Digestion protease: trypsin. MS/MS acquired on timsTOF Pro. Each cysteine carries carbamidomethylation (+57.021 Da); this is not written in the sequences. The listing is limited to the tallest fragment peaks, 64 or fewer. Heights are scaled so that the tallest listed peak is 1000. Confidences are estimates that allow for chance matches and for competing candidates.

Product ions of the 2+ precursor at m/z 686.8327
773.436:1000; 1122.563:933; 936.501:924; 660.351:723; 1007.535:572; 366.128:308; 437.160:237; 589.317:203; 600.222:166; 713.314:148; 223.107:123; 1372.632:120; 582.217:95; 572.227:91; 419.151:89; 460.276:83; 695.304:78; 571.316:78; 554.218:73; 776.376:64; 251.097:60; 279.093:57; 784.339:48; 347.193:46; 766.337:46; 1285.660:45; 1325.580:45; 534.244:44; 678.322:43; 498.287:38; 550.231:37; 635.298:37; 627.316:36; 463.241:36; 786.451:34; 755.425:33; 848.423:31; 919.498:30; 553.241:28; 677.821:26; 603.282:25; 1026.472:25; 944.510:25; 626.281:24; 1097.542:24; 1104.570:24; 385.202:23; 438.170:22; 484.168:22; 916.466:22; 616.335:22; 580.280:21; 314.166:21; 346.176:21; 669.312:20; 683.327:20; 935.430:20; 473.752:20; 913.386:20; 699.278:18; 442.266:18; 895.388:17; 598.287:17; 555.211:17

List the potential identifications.
SYDAYLAELAEK
P(correct): 0.99

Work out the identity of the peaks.
347.19 (y3), 460.28 (y4), 589.32 (y5), 660.35 (y6), 773.44 (y7), 936.50 (y8), 1007.54 (y9), 1122.56 (y10), 251.10 (b2), 366.13 (b3), 437.16 (b4), 600.22 (b5), 713.31 (b6), 784.34 (b7), 913.39 (b8), 1026.47 (b9), 442.27 (y4-H2O), 571.32 (y5-H2O), 755.43 (y7-H2O), 1104.57 (y10-H2O), 419.15 (b4-H2O), 582.22 (b5-H2O), 695.30 (b6-H2O), 766.34 (b7-H2O), 895.39 (b8-H2O), 223.11 (a2), 677.82 (precursor-H2O²⁺), 678.32 (precursor-NH3²⁺)

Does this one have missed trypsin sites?
No missed sites.

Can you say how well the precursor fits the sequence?
Theoretical m/z 686.8352; mass error -3.6 ppm.

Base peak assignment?
The ion at m/z 773.436 is y7, corresponding to the last 7 residues (LAELAEK), charge 1+.

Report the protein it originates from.
Hyaluronan/mRNA-binding protein domain-containing protein (PDIGIT_LOCUS6114, A0A9W4XIP1), residues 177 to 188.